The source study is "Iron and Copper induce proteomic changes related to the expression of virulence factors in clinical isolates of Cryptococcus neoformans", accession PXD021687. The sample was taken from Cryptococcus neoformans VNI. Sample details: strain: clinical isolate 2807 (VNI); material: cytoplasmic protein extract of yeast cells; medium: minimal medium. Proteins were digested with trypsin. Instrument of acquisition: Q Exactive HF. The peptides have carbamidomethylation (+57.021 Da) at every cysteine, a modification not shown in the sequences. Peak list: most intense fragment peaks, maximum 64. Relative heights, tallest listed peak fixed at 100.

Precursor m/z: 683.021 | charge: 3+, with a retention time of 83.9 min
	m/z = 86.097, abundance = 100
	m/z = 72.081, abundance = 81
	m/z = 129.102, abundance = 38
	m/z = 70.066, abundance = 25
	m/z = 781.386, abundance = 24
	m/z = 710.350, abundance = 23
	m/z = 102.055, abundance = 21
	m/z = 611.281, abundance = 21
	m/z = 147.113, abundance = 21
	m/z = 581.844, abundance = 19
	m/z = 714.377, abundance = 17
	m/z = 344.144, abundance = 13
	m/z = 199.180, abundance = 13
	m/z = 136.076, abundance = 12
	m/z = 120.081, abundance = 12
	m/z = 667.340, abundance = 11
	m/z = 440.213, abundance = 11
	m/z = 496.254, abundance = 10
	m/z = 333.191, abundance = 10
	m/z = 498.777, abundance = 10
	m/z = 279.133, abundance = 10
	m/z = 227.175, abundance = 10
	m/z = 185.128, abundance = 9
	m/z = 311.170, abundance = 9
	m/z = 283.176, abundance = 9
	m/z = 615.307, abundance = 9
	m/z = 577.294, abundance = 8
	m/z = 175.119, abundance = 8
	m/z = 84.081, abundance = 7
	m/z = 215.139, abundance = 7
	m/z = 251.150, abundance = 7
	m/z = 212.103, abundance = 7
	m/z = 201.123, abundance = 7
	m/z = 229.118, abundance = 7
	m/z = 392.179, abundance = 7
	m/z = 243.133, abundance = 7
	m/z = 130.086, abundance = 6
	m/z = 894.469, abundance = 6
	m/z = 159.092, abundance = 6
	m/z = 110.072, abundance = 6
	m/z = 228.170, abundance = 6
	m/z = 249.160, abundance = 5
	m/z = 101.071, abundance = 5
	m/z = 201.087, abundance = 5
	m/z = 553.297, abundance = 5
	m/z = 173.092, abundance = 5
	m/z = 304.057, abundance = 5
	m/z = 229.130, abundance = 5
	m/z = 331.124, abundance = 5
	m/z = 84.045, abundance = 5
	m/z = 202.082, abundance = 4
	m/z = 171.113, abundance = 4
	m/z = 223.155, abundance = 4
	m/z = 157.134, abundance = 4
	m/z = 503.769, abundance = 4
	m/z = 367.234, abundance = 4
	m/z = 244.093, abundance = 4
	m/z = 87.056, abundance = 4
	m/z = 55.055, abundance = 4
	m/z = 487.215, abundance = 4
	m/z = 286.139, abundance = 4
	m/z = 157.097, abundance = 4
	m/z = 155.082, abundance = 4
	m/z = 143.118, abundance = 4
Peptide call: VKEGQTAPGGVELAVDYWK (very high, 99%)
Elemental formula: C93H143N23O29
Explained intensity: 75%
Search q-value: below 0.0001
Protein match: asparagine--tRNA ligase (CNAG_02418, J9VPU9)
Protein's organism: Cryptococcus neoformans
Peak annotations:
	m/z = 86.097, abundance = 100, id = imm(L/I)
	m/z = 72.081, abundance = 81, id = imm(V)
	m/z = 129.102, abundance = 38, id = y1-H2O
	m/z = 70.066, abundance = 25, id = imm(P)
	m/z = 781.386, abundance = 24, id = y6
	m/z = 710.350, abundance = 23, id = y5
	m/z = 102.055, abundance = 21, id = imm(E)
	m/z = 611.281, abundance = 21, id = y4
	m/z = 147.113, abundance = 21, id = y1
	m/z = 581.844, abundance = 19, id = ?
	m/z = 714.377, abundance = 17, id = b7
	m/z = 344.144, abundance = 13, id = ?
	m/z = 199.180, abundance = 13, id = ?
	m/z = 136.076, abundance = 12, id = imm(Y)
	m/z = 120.081, abundance = 12, id = ?
	m/z = 667.340, abundance = 11, id = y12^2
	m/z = 440.213, abundance = 11, id = internal PGGVE
	m/z = 496.254, abundance = 10, id = y3
	m/z = 333.191, abundance = 10, id = y2
	m/z = 498.777, abundance = 10, id = ?
	m/z = 279.133, abundance = 10, id = ?
	m/z = 227.175, abundance = 10, id = ?
	m/z = 185.128, abundance = 9, id = internal LA
	m/z = 311.170, abundance = 9, id = internal PGGV
	m/z = 283.176, abundance = 9, id = ?
	m/z = 615.307, abundance = 9, id = ?
	m/z = 577.294, abundance = 8, id = b12^2
	m/z = 175.119, abundance = 8, id = ?
	m/z = 84.081, abundance = 7, id = imm(K-NH3)
	m/z = 215.139, abundance = 7, id = internal EL-CO
	m/z = 251.150, abundance = 7, id = ?
	m/z = 212.103, abundance = 7, id = internal PGG
	m/z = 201.123, abundance = 7, id = internal VE-CO
	m/z = 229.118, abundance = 7, id = internal VE
	m/z = 392.179, abundance = 7, id = ?
	m/z = 243.133, abundance = 7, id = internal EL
	m/z = 130.086, abundance = 6, id = y1-NH3
	m/z = 894.469, abundance = 6, id = y7
	m/z = 159.092, abundance = 6, id = imm(W)
	m/z = 110.072, abundance = 6, id = ?
	m/z = 228.170, abundance = 6, id = b2
	m/z = 249.160, abundance = 5, id = ?
	m/z = 101.071, abundance = 5, id = imm(Q)
	m/z = 201.087, abundance = 5, id = ?
	m/z = 553.297, abundance = 5, id = internal PGGVEL
	m/z = 173.092, abundance = 5, id = internal TA
	m/z = 304.057, abundance = 5, id = ?
	m/z = 229.130, abundance = 5, id = ?
	m/z = 331.124, abundance = 5, id = ?
	m/z = 84.045, abundance = 5, id = imm(E-H2O)
	m/z = 202.082, abundance = 4, id = ?
	m/z = 171.113, abundance = 4, id = internal AV
	m/z = 223.155, abundance = 4, id = ?
	m/z = 157.134, abundance = 4, id = internal LA-CO
	m/z = 503.769, abundance = 4, id = b11-H2O^2
	m/z = 367.234, abundance = 4, id = ?
	m/z = 244.093, abundance = 4, id = ?
	m/z = 87.056, abundance = 4, id = ?
	m/z = 55.055, abundance = 4, id = ?
	m/z = 487.215, abundance = 4, id = ?
	m/z = 286.139, abundance = 4, id = internal GVE
	m/z = 157.097, abundance = 4, id = internal GV
	m/z = 155.082, abundance = 4, id = internal PG
	m/z = 143.118, abundance = 4, id = internal AV-CO